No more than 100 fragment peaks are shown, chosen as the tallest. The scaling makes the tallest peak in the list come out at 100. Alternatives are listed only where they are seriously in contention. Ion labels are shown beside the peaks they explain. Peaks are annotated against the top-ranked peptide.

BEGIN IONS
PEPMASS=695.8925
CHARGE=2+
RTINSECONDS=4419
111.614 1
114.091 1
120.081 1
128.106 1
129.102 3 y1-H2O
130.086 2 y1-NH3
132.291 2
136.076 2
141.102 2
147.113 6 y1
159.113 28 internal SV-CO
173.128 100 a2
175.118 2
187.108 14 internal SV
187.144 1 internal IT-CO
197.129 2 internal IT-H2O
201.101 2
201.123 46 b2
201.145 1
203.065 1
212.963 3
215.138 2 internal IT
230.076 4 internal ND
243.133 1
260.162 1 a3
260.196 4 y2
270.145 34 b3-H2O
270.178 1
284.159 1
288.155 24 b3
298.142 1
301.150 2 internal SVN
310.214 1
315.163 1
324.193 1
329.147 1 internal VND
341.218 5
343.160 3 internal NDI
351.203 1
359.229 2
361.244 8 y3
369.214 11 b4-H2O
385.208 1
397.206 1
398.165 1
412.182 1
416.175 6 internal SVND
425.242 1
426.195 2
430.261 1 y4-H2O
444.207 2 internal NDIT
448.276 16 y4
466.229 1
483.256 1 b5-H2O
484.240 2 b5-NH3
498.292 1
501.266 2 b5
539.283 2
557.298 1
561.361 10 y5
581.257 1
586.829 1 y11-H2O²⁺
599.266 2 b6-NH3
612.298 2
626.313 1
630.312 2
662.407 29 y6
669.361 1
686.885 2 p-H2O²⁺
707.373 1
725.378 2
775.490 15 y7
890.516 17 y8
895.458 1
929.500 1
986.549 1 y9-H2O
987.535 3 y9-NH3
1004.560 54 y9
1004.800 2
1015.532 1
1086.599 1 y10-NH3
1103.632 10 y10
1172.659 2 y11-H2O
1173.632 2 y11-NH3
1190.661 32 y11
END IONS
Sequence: SLSVNDITLSTLK
Estimated confidence: 99%
Matched intensity: 89%
Bond coverage: 11 of 12
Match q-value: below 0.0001
Neutral mass: 1389.770 Da
Stretches of unproven order: S1-L2

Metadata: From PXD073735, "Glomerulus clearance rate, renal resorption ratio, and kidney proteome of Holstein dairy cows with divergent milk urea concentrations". Sampled organism(s): Bos taurus. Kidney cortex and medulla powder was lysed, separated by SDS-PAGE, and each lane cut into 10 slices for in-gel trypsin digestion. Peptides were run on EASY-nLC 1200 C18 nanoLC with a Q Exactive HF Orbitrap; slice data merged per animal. Sample details: strain: German Holstein; material: kidney cortex and medulla; medium: total mixed ration, 15% crude protein. Digestion protease: trypsin. MS/MS acquired on Q Exactive HF.